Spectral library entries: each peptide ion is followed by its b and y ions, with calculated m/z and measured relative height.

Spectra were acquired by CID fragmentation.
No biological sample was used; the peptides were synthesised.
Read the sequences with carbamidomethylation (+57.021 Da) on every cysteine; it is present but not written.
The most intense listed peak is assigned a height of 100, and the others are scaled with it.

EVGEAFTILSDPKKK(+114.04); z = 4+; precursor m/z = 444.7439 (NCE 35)
130.422 (1) "y2+++"
173.120 (1) "y3+++"
229.118 (5) "b2+"
261.156 (4) "y1+"
286.140 (2) "b3+"
307.703 (90) "y4++"
310.519 (7) "y7+++"
348.213 (23) "y8+++"
365.216 (4) "y5++"
381.896 (30) "y9+++"
389.251 (1) "y2+"
408.732 (33) "y6++"
415.182 (37) "b4+"
430.919 (41) "y10+++"
454.598 (16) "y11+++"
465.274 (100) "y7++"
486.219 (12) "b5+"
497.612 (2) "y12+++"
505.940 (6) "b14+++"
516.619 (51) "y13+++"
517.346 (3) "y3+"
521.816 (40) "y8++"
572.340 (75) "y9++"
633.288 (8) "b6+"
645.874 (4) "y10++"
681.393 (2) "y11++"
734.336 (7) "b7+"
758.406 (1) "b14++"
847.420 (2) "b8+"

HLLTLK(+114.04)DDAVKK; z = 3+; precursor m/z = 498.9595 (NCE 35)
147.113 (6) "y1+"
223.160 (21) "y4++"
251.150 (49) "b2+"
275.208 (15) "y2+"
280.674 (2) "y5++"
338.187 (4) "y6++"
364.234 (10) "b3+"
374.276 (9) "y3+"
410.756 (25) "b6++"
445.313 (29) "y4+"
459.256 (50) "y7++"
465.282 (17) "b4+"
468.269 (28) "b7++"
515.798 (15) "y8++"
525.783 (15) "b8++"
560.340 (60) "y5+"
561.301 (24) "b9++"
566.322 (34) "y9++"
578.366 (36) "b5+"
610.835 (10) "b10++"
622.864 (100) "y10++"
675.367 (63) "y6+"
679.406 (80) "y11++"
820.504 (4) "b6+"
917.505 (6) "y7+"
935.531 (2) "b7+"
1030.589 (1) "y8+"
1220.663 (11) "b10+"

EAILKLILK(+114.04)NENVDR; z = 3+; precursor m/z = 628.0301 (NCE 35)
201.087 (5) "b2+"
290.146 (15) "y2+"
314.171 (6) "b3+"
373.675 (4) "y6++"
389.214 (16) "y3+"
427.255 (3) "b4+"
494.744 (95) "y7++"
503.257 (76) "y4+"
551.286 (100) "y8++"
555.350 (6) "b5+"
568.874 (13) "b9++"
607.828 (14) "y9++"
632.300 (30) "y5+"
664.370 (21) "y10++"
668.434 (6) "b6+"
690.417 (7) "b11++"
728.418 (71) "y11++"
746.343 (87) "y6+"
747.438 (26) "b12++"
781.518 (20) "b7+"
784.960 (78) "y12++"
796.972 (7) "b13++"
841.502 (31) "y13++"
854.486 (7) "b14++"
877.020 (54) "y14++"
894.602 (21) "b8+"
988.481 (11) "y7+"
1101.565 (2) "y8+"
1136.740 (2) "b9+"

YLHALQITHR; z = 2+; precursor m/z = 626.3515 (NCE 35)
312.178 (4) "y2+"
413.226 (9) "y3+"
414.214 (18) "b3+"
419.748 (1) "y7++"
485.251 (10) "b4+"
488.278 (100) "y8++"
526.310 (9) "y4+"
544.820 (7) "y9++"
598.335 (16) "b5+"
654.368 (19) "y5+"
726.393 (6) "b6+"
767.452 (31) "y6+"
838.489 (34) "y7+"
839.477 (14) "b7+"
940.525 (5) "b8+"
975.548 (8) "y8+"
1077.584 (4) "b9+"

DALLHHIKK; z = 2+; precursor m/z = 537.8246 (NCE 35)
187.071 (16) "b2+"
275.208 (23) "y2+"
300.155 (56) "b3+"
331.708 (5) "y5++"
344.182 (1) "b6++"
388.292 (46) "y3+"
400.724 (1) "b7++"
413.239 (12) "b4+"
444.793 (64) "y7++"
464.772 (91) "b8++"
480.311 (100) "y8++"
525.351 (52) "y4+"
550.298 (28) "b5+"
662.410 (96) "y5+"
687.357 (40) "b6+"
775.494 (51) "y6+"
800.441 (93) "b7+"
888.578 (8) "y7+"
928.536 (71) "b8+"

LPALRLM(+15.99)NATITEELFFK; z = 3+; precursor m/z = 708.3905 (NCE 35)
211.144 (3) "b2+"
277.670 (3) "y4++"
282.181 (3) "b3+"
294.181 (5) "y2+"
395.265 (3) "b4+"
406.247 (3) "b7++"
406.713 (8) "y6++"
441.250 (12) "y3+"
457.237 (5) "y7++"
463.268 (4) "b8++"
498.787 (22) "b9++"
513.779 (5) "y8++"
549.310 (21) "b10++"
551.366 (12) "b5+"
554.334 (9) "y4+"
564.303 (4) "y9++"
599.821 (6) "y10++"
605.852 (10) "b11++"
656.376 (5) "b12++"
656.843 (9) "y11++"
683.376 (14) "y5+"
720.898 (3) "b13++"
730.361 (3) "y12++"
785.419 (16) "b14++"
786.903 (8) "y13++"
811.486 (6) "b7+"
812.419 (30) "y6+"
841.961 (6) "b15++"
864.953 (6) "y14++"
913.467 (78) "y7+"
915.495 (18) "b16++"
921.495 (14) "y15++"
925.529 (5) "b8+"
957.014 (100) "y16++"
989.029 (4) "b17++"
996.566 (13) "b9+"
1005.540 (48) "y17++"
1026.551 (35) "y8+"
1097.614 (12) "b10+"
1127.598 (31) "y9+"
1198.635 (3) "y10+"
1210.698 (3) "b11+"
1312.678 (3) "y11+"

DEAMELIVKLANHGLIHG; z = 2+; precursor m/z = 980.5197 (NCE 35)
316.114 (5) "b3+"
326.182 (4) "y3+"
439.266 (3) "y4+"
447.154 (3) "b4+"
496.288 (10) "y5+"
515.268 (2) "b9++"
530.307 (3) "y10++"
571.810 (1) "b10++"
576.197 (7) "b5+"
579.841 (2) "y11++"
607.328 (3) "b11++"
633.347 (14) "y6+"
636.383 (2) "y12++"
664.350 (2) "b12++"
689.281 (22) "b6+"
692.925 (7) "y13++"
732.879 (3) "b13++"
747.390 (21) "y7+"
757.446 (9) "y14++"
761.390 (2) "b14++"
802.365 (26) "b7+"
818.427 (38) "y8+"
822.966 (9) "y15++"
858.485 (39) "y16++"
874.474 (13) "b16++"
901.434 (22) "b8+"
923.006 (26) "y17++"
931.511 (40) "y9+"
943.004 (100) "b17++"
1029.529 (2) "b9+"
1059.606 (41) "y10+"
1142.613 (25) "b10+"
1158.674 (34) "y11+"
1213.650 (11) "b11+"
1271.758 (20) "y12+"
1327.693 (7) "b12+"
1384.842 (8) "y13+"
1464.752 (9) "b13+"
1513.885 (3) "y14+"
1521.773 (4) "b14+"
1634.857 (10) "b15+"
1747.941 (23) "b16+"

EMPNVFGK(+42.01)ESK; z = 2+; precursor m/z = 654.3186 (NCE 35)
261.090 (1) "b2+"
524.277 (100) "y9++"
533.293 (3) "y4+"
571.254 (7) "b5+"
589.797 (2) "y10++"
590.314 (22) "y5+"
718.323 (4) "b6+"
737.383 (38) "y6+"
836.451 (4) "y7+"
950.494 (2) "y8+"
1047.547 (10) "y9+"
1161.525 (1) "b10+"

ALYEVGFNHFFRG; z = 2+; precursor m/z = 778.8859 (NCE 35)
232.140 (1) "y2+"
348.192 (6) "b3+"
379.209 (11) "y3+"
462.727 (1) "y7++"
477.234 (13) "b4+"
491.238 (6) "y8++"
526.277 (22) "y4+"
540.772 (20) "y9++"
576.303 (5) "b5+"
589.785 (1) "b10++"
605.294 (13) "y10++"
633.324 (4) "b6+"
663.336 (20) "y5+"
686.825 (37) "y11++"
741.370 (27) "b12++"
743.367 (12) "y12++"
894.436 (2) "b8+"
924.448 (23) "y7+"
981.469 (100) "y8+"
1031.495 (13) "b9+"
1080.537 (34) "y9+"
1178.563 (11) "b10+"
1209.580 (11) "y10+"
1325.631 (6) "b11+"
1372.643 (6) "y11+"

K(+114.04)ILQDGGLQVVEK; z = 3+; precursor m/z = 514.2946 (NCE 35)
147.113 (2) "y1+"
276.155 (19) "y2+"
299.190 (5) "b4++"
301.679 (18) "y5++"
356.229 (17) "b2+"
358.221 (18) "y6++"
375.224 (20) "y3+"
385.214 (13) "b6++"
386.732 (11) "y7++"
413.725 (13) "b7++"
415.243 (19) "y8++"
469.313 (9) "b3+"
470.267 (60) "b8++"
472.756 (12) "y9++"
474.292 (35) "y4+"
534.296 (19) "b9++"
536.785 (5) "y10++"
583.830 (40) "b10++"
593.327 (13) "y11++"
597.372 (8) "b4+"
602.351 (100) "y5+"
633.364 (39) "b11++"
649.869 (25) "y12++"
697.886 (32) "b12++"
712.399 (9) "b5+"
715.435 (14) "y6+"
769.420 (7) "b6+"
772.456 (15) "y7+"
826.442 (14) "b7+"
829.478 (3) "y8+"
939.526 (5) "b8+"
944.505 (4) "y9+"